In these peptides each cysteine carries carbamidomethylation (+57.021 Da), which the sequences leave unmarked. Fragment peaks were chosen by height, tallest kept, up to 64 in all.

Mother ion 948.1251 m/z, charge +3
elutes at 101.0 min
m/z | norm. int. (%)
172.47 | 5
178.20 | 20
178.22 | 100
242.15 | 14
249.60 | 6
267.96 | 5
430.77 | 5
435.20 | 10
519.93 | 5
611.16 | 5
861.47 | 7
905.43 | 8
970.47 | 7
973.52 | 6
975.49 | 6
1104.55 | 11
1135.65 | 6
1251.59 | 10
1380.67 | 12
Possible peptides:
1. LQQYEEIIQSTEEFENALK(+114.04)EMR: fairly confident
Formula: C122H192N32O44S | Calculated mass: 2841.3491 Da | Matched intensity: 28% | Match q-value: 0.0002 | Protein: Centromere/kinetochore protein zw10 homolog (ZW10, O43264) | Species: Homo sapiens | Order taken from the database: L1-Q2, Q3-E12, A17-K19, E20-R22
Peak assignments:
- 242.15: b2
- 435.20: y3
- 861.47: y6
- 975.49: y7
- 1104.55: y8
- 1251.59: y9
- 1380.67: y10

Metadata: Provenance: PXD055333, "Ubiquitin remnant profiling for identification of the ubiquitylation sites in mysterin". Sample origin: Homo sapiens. The sample: strain: HEK293T; material: cells; genotype: mysterin RING finger mutant (H4014N) overexpression; extract: K-ε-GG ubiquitin remnant peptide enrichment. The digesting enzyme was trypsin. Instrument: Orbitrap Fusion Lumos; fragmentation: HCD.